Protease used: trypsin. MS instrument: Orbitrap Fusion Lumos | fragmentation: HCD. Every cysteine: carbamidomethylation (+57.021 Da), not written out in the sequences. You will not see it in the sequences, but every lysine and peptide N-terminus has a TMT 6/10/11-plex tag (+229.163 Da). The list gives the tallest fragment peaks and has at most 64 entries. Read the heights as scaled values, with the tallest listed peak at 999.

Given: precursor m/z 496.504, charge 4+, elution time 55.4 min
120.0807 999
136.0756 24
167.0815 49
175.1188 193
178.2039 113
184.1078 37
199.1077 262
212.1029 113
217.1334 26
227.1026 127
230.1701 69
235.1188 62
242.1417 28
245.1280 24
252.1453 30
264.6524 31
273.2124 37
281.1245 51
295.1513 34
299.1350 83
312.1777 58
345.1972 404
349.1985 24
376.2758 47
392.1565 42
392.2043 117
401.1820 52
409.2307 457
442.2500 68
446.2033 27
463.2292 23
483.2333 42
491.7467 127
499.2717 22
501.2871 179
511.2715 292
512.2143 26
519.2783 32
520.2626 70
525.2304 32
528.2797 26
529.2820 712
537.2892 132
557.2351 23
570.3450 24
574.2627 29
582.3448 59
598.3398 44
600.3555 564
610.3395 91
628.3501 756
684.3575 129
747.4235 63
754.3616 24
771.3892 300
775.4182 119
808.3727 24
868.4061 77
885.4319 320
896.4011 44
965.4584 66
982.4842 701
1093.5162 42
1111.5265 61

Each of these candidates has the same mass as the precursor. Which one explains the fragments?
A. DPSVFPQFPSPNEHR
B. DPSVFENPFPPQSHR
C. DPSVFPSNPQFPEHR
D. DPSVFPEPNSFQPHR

DPSVFPEPNSFQPHR, choice D.

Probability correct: 0.99
Peak assignments: 120.0807 (imm F) | 175.1188 (y1) | 184.1078 (internal PN-CO) | 199.1077 (internal PE-CO) | 212.1029 (internal PN) | 217.1334 (internal FP-CO) | 227.1026 (internal PE) | 230.1701 (cleaved tag) | 235.1188 (internal PH) | 245.1280 (internal FP) | 281.1245 (internal PNS-H2O) | 295.1513 (y2-NH3) | 299.1350 (internal PNS) | 312.1777 (y2) | 345.1972 (b1) | 392.2043 (y3-NH3) | 409.2307 (y3) | 442.2500 (b2) | 446.2033 (internal PNSF) | 483.2333 (y8-NH3(2+)) | 491.7467 (y8(2+)) | 501.2871 (a3) | 511.2715 (b3-H2O) | 519.2783 (y4-H2O) | 520.2626 (y4-NH3) | 525.2304 (internal PEPNS) | 528.2797 (internal PSVFP) | 529.2820 (b3) | 537.2892 (y4) | 574.2627 (internal PNSFQ) | 600.3555 (a4) | 610.3395 (b4-H2O) | 628.3501 (b4) | 684.3575 (y5) | 747.4235 (a5) | 754.3616 (y6-NH3) | 771.3892 (y6) | 775.4182 (b5) | 868.4061 (y7-NH3) | 885.4319 (y7) | 965.4584 (y8-NH3) | 982.4842 (y8) | 1093.5162 (y9-H2O) | 1111.5265 (y9)